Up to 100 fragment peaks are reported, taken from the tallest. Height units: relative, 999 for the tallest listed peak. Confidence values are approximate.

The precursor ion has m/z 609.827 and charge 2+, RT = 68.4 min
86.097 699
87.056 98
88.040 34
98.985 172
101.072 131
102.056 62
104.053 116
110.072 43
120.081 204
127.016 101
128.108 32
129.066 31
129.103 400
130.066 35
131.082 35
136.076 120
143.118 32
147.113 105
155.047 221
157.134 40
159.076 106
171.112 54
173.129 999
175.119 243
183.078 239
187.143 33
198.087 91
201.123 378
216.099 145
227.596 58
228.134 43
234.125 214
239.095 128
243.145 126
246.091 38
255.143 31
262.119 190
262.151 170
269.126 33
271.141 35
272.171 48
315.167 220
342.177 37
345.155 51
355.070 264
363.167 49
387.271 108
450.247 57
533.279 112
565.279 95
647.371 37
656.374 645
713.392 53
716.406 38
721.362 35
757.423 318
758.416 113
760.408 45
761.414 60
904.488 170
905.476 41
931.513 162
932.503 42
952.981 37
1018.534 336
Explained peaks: y1 +R at 175.119 | y3 +LV at 387.271 | y6 +PGD at 656.374 | y7 +T at 757.423 | y8 +F at 904.488 | y9 +N at 1018.534 | b2 +TV at 201.123 | b3 +N at 315.167 | a2 at 173.129 | int. NF-CO at 234.125 | int. NF at 262.119 | int. NFT-H2O at 345.155 | int. NFT at 363.167 | Imm-L/I at 86.097 | Imm-N at 87.056 | Imm-D at 88.040 | Imm-F at 120.081
Candidates:
1. TVNFTPGDLVR | 99%
PTMs: none
Matched intensity: 54%
Backbone bonds with an ion: 6 of 10
Organism: Paracoccus denitrificans
Observed mass: 1217.639 Da
Order not fixed by the main ion series: T1-V2, P6-D8, L9-V10

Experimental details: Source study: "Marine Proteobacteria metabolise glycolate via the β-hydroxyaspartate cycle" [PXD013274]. The material is from Paracoccus denitrificans PD1222. The enzyme used for digestion was trypsin. These spectra were measured on Q Exactive.